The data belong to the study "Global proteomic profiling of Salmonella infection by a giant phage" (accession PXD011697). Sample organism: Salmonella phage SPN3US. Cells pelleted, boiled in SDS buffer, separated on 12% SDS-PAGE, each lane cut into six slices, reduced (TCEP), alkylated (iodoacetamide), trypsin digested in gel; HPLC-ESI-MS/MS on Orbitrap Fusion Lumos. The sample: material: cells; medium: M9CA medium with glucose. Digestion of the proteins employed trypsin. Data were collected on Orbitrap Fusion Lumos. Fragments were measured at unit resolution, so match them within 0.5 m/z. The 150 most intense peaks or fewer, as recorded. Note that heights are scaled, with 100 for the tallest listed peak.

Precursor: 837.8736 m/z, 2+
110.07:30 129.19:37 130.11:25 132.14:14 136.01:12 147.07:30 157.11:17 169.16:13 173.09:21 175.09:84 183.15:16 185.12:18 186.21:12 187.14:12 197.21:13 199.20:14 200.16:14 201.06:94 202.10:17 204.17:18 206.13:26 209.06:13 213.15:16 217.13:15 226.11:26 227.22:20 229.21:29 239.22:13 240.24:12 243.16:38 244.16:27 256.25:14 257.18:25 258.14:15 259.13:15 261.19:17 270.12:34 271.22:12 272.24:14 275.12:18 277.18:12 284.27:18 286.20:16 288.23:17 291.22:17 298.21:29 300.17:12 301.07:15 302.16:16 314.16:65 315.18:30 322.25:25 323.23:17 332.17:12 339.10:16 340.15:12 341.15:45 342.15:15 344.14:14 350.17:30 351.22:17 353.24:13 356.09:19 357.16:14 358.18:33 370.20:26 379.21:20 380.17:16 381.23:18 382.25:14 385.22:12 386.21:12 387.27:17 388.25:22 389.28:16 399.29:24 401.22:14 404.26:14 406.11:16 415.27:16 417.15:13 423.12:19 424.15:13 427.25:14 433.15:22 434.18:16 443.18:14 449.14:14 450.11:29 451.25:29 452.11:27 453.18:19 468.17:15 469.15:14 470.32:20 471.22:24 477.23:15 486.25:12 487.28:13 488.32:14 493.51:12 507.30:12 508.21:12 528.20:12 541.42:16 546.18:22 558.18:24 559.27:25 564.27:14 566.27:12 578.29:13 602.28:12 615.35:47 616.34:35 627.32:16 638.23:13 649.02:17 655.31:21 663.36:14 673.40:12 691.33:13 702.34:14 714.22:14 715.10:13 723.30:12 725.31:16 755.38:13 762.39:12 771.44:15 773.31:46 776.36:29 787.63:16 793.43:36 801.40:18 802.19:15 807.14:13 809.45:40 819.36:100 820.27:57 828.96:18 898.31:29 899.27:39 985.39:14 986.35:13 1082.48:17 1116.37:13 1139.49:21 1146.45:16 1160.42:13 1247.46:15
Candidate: EADTAAC[Carbamidomethyl]MAVWQHGK, probability 98%
Theoretical neutral mass: 1673.7290 Da; Precursor neutral mass: 1673.733 Da
Annotation: imm H = 110.07, y1-H2O = 129.19, y1 = 147.07, a2 = 173.09, b2-H2O = 183.15, b2 = 201.06, y2 = 204.17, a3 = 288.23, y3 = 341.15, b4 = 417.15, y4-H2O = 451.25, b5 = 488.32, b6 = 559.27, y5 = 655.31, y14++ = 773.31, precursor-H2O++ = 828.96, y9 = 1116.37